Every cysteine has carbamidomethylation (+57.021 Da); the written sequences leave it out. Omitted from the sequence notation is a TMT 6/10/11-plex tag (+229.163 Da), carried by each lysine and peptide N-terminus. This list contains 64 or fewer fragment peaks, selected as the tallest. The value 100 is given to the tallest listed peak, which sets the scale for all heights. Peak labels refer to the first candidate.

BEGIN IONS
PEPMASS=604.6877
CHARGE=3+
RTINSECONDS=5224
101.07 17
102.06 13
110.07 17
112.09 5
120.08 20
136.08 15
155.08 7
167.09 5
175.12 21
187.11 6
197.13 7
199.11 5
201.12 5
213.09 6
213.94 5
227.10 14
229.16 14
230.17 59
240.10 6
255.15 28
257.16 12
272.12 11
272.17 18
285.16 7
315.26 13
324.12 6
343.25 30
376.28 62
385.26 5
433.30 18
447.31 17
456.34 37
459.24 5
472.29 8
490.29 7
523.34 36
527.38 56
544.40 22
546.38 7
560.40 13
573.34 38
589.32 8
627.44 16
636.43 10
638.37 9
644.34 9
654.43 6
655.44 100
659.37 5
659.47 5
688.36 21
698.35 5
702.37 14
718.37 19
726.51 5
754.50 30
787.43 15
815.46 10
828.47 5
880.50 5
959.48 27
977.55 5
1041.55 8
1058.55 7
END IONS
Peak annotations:
imm Q 101.07
imm R-17 112.09
y1 175.12
SL internal 201.12
cleaved tag 230.17
y2-17 255.15
VGD internal 272.12
y2 272.17
a1 315.26
b1 343.25
y3 385.26
b2 456.34
y4 472.29
b3 527.38
y5 573.34
a4 627.44
b4 655.44
y6 688.36
a5 726.51
b5 754.50
y7 787.43
y9 959.48
y10 1058.55
Call: ILAQVVGDVDTSLPR - 0.99
Modified residues: only the fixed ones | Molecular formula: C77[13C]4H139N20[15N]O25 | Monoisotopic mass: 1811.0356 Da | Mass error: +3.2 ppm | Share of listed intensity explained: 55% | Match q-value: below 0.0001 | Organism: Mus musculus | Residues the ladder does not order: G7-D8

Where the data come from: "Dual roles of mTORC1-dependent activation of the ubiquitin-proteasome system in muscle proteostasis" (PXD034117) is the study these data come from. Biological source: Mus musculus. Conditions of this sample: material: skeletal muscle. Enzyme: trypsin. Run on Q Exactive HF.